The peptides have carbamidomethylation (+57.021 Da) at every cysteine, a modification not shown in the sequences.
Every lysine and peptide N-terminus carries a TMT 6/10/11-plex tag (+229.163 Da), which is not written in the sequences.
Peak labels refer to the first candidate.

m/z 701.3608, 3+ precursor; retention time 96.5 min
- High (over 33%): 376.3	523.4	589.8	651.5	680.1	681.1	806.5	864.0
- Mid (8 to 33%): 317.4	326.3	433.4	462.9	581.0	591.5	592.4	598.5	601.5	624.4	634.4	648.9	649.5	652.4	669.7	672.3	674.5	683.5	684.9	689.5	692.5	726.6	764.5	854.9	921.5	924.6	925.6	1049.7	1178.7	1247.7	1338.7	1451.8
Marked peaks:
376.3	y1 +K
523.4	y2 +M(ox)
651.5	y3 +Q
326.3	y3^2
764.5	y4 +I
924.6	y5 +C
462.9	y5^2
591.5	y7^2 +QE
648.9	y8^2 +D
592.4	b3 +SFQ
806.5	b5 +TL
921.5	b6 +D
1049.7	b7 +Q
1178.7	b8 +E
589.8	b8^2
1338.7	b9 +C
669.7	b9^2
1451.8	b10 +I
726.6	b10^2
864.0	b12^2 +QM(ox)
634.4	y3-NH3
581.0	b8-H2O^2
652.4	y3 13C
925.6	y5 13C
Best candidate: SFQTLDQECIQM(ox)K (confidence 99%)
Elemental formula: C84[13C]8H150N20[15N]2O29S2; Monoisotopic mass: 2101.0590 Da; Error: +0.8 ppm; From protein: Centromere protein F (CENPF, P49454); Organism: Homo sapiens; Residues whose order the peaks leave open: S1-Q3, T4-L5

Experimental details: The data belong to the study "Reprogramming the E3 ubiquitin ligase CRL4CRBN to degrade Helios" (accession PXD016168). The analysed material came from Homo sapiens. Recorded for this sample: run type: fraction series; strain: Jurkat; material: cells; health: T-cell acute lymphoblastic leukemia cell line; time: 4 hours; tmt channels: vehicle (DMSO) x3, ALV1 1 µM, ALV2 1 µM; fraction: 20. The peptides come from proteins digested with trypsin. The spectra come from Orbitrap Fusion Lumos, and fragmentation was by CID. Fragments were measured at unit resolution, so match them within 0.5 m/z.